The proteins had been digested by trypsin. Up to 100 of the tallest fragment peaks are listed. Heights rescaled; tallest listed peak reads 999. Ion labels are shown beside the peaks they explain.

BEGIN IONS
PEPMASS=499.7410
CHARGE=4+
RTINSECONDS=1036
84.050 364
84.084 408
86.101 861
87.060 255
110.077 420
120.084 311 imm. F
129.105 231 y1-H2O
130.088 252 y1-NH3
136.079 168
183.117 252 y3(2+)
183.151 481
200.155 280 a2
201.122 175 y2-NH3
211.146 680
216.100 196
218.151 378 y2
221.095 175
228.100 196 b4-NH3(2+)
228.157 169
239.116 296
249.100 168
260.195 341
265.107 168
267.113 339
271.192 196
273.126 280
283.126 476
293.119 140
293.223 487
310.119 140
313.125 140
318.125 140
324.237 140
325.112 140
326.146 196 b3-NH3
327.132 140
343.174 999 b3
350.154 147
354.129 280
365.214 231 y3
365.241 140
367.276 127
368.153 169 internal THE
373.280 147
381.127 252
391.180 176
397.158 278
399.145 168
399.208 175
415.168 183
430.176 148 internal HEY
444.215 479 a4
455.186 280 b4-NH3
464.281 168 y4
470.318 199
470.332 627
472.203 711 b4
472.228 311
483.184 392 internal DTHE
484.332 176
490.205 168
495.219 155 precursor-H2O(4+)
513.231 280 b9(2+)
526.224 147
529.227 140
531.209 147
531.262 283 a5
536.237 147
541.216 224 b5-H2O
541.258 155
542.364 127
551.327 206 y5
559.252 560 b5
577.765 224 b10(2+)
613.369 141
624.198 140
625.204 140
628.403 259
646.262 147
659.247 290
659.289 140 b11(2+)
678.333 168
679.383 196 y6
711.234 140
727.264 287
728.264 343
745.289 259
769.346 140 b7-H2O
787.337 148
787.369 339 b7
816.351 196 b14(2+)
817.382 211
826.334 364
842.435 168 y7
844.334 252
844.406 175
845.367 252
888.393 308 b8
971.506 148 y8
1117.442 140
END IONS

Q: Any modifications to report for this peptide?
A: No, nothing to report.

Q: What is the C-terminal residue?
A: Lysine [K].

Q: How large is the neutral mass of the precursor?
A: A neutral mass of 1994.935 Da follows from (m/z − 1.00728) × 4.

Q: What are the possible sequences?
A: RADESLDTHEYQSVFAK
How sure: almost certain, 99%
Other candidates: none